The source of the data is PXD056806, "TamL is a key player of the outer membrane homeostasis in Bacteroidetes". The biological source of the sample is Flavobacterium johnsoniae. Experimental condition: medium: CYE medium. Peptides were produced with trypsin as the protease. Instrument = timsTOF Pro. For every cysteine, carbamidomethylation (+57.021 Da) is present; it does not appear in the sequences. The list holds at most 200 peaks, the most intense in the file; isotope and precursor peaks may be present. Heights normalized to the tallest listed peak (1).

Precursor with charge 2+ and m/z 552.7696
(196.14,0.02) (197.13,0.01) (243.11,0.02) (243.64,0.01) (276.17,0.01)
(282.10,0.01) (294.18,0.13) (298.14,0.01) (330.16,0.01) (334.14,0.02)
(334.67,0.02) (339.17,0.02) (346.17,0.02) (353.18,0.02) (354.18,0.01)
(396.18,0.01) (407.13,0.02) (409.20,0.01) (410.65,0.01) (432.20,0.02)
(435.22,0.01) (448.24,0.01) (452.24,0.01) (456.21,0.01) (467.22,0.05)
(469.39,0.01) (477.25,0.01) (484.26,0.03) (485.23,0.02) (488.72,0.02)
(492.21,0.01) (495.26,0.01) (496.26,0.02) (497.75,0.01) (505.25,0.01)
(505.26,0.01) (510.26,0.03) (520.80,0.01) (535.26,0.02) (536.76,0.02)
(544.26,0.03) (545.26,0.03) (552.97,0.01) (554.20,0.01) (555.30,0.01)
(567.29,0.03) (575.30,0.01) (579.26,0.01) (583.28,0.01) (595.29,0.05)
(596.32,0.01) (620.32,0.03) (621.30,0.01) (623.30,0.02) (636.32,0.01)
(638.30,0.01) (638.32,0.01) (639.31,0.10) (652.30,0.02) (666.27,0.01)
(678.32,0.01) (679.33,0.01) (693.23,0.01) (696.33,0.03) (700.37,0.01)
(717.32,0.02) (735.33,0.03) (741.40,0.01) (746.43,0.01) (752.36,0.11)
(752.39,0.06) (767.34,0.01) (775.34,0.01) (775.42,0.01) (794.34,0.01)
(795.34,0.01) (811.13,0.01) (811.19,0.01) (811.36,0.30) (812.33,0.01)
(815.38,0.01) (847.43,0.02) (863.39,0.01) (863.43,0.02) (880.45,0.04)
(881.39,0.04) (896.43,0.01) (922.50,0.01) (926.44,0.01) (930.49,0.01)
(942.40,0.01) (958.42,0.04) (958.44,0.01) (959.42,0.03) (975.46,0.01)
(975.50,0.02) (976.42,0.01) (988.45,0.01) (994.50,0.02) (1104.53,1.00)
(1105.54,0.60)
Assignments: no ion series assigned
Candidate: no reliable match